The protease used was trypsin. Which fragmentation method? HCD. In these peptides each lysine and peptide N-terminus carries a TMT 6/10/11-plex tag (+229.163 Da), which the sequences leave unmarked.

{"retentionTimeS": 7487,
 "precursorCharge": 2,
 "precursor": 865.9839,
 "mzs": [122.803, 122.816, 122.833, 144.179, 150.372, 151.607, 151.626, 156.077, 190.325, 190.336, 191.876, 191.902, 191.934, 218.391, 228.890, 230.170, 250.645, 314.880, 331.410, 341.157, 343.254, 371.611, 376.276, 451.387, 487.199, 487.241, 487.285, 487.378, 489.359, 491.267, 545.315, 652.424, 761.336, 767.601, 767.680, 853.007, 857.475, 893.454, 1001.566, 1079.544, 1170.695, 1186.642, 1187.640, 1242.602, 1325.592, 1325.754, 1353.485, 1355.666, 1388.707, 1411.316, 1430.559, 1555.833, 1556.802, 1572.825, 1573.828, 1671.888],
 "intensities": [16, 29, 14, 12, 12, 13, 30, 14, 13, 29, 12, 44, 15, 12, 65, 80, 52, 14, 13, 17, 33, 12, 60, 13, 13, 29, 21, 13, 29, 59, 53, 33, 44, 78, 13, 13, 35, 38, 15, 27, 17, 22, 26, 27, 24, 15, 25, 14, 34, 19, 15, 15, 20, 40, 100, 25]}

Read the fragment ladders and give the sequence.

A precursor at m/z 865.9839 with charge 2+ means a neutral mass of 1729.953 Da.

y ladder, starting at 19.018 for water plus a proton, read from the C-terminus:
y1 376.276: +357.258 = K(+229.16)
y2 489.359: +113.083 = L/I
y3 652.424: +163.065 = Y
y5 1001.566: +349.142 = a gap (could be W + Y, in either order)
y7 1186.642: +185.076 = a gap (could be A + N, or G + Q, in either order)
y9 1388.707: +202.065 = a gap (could be A + M, or C + V, or D + S, in either order)
Last y ion to whole peptide (MH+): 342.25 = L/I with the terminal +229.16

b ladder from the N-terminus, baseline proton = 1.007:
b1 343.254: +342.247 = L/I with the terminal +229.16
b3 545.315: +202.061 = a gap (could be A + M, or C + V, or D + S, in either order)
b? 893.454: +348.139 = a stretch of undetermined residues
b? 1079.544: +186.090 = W
b? 1242.602: +163.058 = Y
Final b -> MH+ less water: 470.35 = a gap (could be K(+229.16) + L/I, in either order)

Joining the ladders at b 893.454 and y 1001.566: 163.05 = Y

From these steps alone: L<202.061><185.076>YWYLK. I and L are not distinguished.

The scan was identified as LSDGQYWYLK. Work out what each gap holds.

202.061 = SD (calculated 202.059)
185.076 = GQ (calculated 185.080)
Total: 1729.945 Da calculated, 1729.953 Da from the precursor.

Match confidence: 0.99
Peaks accounted for: y1 376.276, y2 489.359, y3 652.424, y5 1001.566, y7 1186.642, y9 1388.707, b1 343.254, b3 545.315, b6 893.454, b7 1079.544, b8 1242.602, p-NH3^2 857.475, whole tag 230.170, y7 iso1 1187.640